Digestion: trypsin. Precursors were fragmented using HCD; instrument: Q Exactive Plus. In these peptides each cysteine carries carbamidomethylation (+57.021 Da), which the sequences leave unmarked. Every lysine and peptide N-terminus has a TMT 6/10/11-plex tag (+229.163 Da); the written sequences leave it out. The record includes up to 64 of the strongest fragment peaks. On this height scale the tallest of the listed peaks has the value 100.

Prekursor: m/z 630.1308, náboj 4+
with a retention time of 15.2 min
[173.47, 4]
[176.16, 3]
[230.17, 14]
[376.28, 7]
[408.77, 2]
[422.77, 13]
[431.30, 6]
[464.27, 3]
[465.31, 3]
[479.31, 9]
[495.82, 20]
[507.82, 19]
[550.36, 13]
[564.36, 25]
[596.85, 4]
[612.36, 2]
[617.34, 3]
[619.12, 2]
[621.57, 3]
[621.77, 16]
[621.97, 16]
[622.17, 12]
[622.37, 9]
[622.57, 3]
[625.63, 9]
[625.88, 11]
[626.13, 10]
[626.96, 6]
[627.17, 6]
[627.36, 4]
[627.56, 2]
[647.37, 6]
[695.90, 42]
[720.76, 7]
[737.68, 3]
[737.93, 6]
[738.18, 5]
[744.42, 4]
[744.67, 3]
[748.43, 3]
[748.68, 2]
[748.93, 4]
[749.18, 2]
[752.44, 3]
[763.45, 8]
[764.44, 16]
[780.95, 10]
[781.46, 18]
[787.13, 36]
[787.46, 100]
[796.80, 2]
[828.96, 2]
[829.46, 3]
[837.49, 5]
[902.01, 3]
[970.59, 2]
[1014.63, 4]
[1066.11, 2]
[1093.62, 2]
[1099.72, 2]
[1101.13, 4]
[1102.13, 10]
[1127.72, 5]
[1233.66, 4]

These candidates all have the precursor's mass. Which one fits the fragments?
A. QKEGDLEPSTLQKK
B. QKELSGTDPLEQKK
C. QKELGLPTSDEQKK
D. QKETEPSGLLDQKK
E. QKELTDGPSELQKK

Candidate C, QKELGLPTSDEQKK.

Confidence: 0.99
Labelled peaks: {"230.17": "cleaved tag", "376.28": "y1", "422.77": "b3^2", "431.30": "y3^2", "464.27": "y8^3", "479.31": "b4^2", "495.82": "y4^2", "507.82": "b5^2", "564.36": "b6^2", "596.85": "y6^2", "625.63": "p-18^4", "625.88": "p-17^4", "626.13": "p-17^4+i", "647.37": "y7^2", "695.90": "y8^2", "720.76": "y13^3", "752.44": "y9^2", "764.44": "b10^2", "780.95": "y10^2", "781.46": "y10^2+i", "828.96": "b11^2", "829.46": "b11^2+i", "837.49": "y11^2", "902.01": "y12^2", "1014.63": "b5", "1099.72": "a6", "1127.72": "b6"}